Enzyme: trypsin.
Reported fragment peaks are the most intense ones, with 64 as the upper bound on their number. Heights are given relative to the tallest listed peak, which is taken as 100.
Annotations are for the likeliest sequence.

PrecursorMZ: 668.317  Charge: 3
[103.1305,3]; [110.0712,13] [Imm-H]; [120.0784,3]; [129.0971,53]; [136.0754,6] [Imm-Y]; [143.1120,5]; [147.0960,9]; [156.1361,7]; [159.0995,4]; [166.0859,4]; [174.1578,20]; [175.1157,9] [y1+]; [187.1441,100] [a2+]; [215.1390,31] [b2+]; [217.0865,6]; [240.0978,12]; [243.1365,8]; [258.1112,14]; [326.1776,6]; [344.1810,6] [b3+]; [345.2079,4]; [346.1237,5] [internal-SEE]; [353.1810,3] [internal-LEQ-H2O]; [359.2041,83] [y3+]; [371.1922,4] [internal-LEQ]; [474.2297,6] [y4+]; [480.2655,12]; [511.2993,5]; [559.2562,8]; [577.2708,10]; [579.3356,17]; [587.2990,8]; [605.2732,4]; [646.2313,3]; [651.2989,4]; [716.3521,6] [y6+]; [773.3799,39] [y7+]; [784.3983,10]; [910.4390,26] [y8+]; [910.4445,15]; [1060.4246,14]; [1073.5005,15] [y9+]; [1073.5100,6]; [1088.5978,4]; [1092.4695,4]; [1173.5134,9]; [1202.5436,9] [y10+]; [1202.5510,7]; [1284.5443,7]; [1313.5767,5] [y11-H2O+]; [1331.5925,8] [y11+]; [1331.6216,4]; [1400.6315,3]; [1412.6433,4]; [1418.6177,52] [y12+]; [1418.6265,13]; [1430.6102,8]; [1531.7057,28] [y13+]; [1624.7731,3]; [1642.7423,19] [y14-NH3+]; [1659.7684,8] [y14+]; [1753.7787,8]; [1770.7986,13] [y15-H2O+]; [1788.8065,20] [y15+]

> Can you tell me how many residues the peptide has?
Residues: 17.

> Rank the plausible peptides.
TLEQISEEYHGEIDPSR (99%)

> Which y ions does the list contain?
y1, y3, y4, y6, y7, y8, y9, y10, y11, y12, y13, y14 and y15.

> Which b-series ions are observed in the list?
b2 and b3.